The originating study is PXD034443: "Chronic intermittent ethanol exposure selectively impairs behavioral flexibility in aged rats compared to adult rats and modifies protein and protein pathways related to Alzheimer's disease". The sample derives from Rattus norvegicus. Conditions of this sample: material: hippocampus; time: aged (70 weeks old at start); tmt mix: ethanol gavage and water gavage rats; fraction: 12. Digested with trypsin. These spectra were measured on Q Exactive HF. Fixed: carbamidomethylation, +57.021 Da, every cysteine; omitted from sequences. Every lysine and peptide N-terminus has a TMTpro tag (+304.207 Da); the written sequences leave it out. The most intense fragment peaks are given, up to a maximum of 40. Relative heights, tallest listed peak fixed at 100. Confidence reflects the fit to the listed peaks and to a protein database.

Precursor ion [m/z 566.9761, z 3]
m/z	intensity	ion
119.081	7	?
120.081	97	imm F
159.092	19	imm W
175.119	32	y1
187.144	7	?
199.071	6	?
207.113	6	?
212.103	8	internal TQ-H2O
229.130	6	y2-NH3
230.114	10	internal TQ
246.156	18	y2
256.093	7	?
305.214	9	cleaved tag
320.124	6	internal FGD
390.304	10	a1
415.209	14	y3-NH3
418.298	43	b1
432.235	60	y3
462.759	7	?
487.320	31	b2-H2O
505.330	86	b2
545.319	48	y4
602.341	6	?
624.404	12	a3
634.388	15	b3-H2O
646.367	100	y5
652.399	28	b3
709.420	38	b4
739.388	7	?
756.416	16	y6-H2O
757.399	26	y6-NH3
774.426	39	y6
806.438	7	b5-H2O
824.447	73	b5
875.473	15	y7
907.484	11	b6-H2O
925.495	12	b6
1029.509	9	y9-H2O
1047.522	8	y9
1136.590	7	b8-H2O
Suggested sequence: LSFGDTQTIWAR
Match probability: 0.99
PTMs: only the fixed ones; Elemental formula: C71[13C]7H120N18[15N]2O22; Calculated monoisotopic mass: 1697.9062 Da; Error: +0.2 ppm; Bonds covered: 11 of 11; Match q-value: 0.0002; Neutral mass: 1697.906 Da; Order not fixed by the main ion series: none